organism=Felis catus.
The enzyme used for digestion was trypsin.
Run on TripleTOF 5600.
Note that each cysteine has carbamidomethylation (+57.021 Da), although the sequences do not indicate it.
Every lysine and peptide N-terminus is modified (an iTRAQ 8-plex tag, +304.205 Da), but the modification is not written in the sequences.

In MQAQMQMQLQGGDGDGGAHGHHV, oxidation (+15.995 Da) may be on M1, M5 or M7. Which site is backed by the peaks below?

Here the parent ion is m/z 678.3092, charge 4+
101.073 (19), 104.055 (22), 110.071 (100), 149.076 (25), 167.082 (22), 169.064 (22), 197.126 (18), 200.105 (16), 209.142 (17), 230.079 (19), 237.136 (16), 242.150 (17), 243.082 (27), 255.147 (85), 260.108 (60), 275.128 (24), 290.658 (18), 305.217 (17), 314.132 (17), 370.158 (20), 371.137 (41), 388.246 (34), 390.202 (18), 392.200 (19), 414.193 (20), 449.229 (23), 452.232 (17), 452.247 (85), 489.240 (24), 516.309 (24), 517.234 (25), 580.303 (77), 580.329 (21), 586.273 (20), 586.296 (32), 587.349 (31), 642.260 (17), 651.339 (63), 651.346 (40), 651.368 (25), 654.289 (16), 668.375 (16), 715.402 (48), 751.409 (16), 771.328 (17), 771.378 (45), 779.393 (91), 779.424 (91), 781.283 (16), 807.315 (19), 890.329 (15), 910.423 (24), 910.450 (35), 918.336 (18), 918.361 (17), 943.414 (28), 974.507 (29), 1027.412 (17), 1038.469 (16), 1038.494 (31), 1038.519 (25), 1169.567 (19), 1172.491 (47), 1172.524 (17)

A modification at M1 accounts for b1 at 452.247, b2 at 580.303 and b4 at 779.393, whereas one at M5 does not. When tested against b1 at 452.247, b2 at 580.303 and b4 at 779.393, the placement at M1 holds and the placement at M7 does not. The site turns out to be M1: M(+15.99)QAQMQMQLQGGDGDGGAHGHHV.

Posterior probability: 99%
Labelled peaks:
- 110.071: imm. H
- 779.393: b4
- 255.147: y2
- 452.247: b1
- 580.303: b2
- 715.402: b4-CH4SO
- 1172.491: y13
- 771.378: y8
- 651.346: b3
- 910.450: b5
- 586.296: y5
- 587.349: b3-CH4SO
- 1038.494: b6
- 974.507: b6-CH4SO
- 943.414: y10
- 516.309: b2-CH4SO
- 449.229: y4
- 104.055: imm. M
- 392.200: y3
- 101.073: imm. Q
- 230.079: int(GGD)
- 642.260: y14-NH3²⁺
- 751.409: a4
- 237.136: y2-H2O